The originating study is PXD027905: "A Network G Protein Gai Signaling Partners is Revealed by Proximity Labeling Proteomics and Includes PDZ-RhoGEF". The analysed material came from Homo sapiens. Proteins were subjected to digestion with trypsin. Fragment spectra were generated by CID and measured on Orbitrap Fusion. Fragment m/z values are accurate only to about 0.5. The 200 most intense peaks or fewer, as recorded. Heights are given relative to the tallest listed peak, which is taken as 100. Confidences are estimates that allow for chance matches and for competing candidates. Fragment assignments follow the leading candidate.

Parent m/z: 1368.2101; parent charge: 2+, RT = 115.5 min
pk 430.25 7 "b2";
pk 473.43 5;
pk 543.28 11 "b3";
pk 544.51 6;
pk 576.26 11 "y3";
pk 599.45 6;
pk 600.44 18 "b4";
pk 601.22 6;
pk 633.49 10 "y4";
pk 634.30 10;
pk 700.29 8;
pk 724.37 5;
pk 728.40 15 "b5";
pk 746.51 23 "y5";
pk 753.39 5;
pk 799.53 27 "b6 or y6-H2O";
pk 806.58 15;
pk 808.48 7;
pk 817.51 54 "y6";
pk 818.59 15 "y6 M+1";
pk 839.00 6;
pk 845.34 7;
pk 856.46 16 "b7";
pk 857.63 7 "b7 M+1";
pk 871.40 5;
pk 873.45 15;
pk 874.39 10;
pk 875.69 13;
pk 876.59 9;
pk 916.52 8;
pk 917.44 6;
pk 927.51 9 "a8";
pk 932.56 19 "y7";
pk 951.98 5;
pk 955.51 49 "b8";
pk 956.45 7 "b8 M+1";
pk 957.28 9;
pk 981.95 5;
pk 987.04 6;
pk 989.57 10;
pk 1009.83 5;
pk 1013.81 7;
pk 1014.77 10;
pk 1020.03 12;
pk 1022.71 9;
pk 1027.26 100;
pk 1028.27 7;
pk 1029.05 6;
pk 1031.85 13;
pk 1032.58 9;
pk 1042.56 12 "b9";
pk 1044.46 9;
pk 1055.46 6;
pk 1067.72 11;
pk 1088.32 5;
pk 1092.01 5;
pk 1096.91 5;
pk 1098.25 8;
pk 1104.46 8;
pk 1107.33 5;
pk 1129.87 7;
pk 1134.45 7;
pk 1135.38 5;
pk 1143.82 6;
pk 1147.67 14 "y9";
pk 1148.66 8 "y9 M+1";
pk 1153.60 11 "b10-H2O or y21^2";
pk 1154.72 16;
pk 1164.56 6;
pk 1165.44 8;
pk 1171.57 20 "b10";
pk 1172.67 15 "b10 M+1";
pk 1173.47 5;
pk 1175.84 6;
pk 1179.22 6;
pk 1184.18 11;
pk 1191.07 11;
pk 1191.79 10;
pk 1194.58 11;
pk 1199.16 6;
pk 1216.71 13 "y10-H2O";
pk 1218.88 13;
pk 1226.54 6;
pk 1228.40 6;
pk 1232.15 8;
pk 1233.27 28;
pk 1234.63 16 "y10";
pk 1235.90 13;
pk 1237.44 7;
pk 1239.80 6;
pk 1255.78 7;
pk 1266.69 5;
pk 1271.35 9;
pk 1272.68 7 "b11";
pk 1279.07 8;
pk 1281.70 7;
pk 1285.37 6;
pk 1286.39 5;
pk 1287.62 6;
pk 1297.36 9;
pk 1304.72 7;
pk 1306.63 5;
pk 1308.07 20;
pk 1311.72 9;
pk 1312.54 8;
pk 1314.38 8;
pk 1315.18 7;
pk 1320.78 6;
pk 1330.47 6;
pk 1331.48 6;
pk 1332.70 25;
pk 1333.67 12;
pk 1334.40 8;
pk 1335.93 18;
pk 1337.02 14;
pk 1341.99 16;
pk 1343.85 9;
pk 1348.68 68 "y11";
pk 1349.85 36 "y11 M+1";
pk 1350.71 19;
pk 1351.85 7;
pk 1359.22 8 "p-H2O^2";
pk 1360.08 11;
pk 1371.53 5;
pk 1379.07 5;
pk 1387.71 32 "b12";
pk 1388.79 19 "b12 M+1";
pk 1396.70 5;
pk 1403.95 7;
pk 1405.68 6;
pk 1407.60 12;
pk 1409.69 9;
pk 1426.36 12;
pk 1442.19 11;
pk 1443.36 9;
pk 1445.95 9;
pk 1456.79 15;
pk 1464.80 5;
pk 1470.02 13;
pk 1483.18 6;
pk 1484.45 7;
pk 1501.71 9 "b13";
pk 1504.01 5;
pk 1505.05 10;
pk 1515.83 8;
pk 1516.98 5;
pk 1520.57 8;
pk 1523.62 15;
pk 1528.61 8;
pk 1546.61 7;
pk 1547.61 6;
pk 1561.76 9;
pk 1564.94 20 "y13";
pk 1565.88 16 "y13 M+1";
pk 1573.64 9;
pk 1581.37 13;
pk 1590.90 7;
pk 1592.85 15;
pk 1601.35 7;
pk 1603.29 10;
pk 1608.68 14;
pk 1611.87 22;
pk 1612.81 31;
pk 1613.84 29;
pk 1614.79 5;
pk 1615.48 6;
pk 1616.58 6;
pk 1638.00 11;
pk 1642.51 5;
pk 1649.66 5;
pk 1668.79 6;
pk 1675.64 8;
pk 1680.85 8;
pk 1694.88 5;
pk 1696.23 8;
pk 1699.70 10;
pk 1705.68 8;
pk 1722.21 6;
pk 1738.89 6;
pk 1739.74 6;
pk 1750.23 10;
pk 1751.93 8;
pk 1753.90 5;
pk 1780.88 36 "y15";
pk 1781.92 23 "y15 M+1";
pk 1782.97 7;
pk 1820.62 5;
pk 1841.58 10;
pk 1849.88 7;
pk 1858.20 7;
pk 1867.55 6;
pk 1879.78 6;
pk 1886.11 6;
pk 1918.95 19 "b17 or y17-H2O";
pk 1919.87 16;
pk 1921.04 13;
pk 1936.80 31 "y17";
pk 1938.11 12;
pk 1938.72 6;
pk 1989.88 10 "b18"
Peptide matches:
  (+229.16)-EALGQAGVSETDNSSQDALGLSK(+229.16) (confidence 0.99)
Mods: a TMT 6/10/11-plex tag on the N-terminus and a TMT 6/10/11-plex tag on K23
Formula: C108[13C]8H193N29[15N]2O44
Calculated monoisotopic mass: 2734.4027 Da
Precursor mass error: +1.1 ppm
From protein: Liprin-alpha-1 (PPFIA1, Q13136)
Species: Homo sapiens
Neutral mass: 2734.406 Da
Order taken from the database: E1-A2, S15-Q16, L21-K23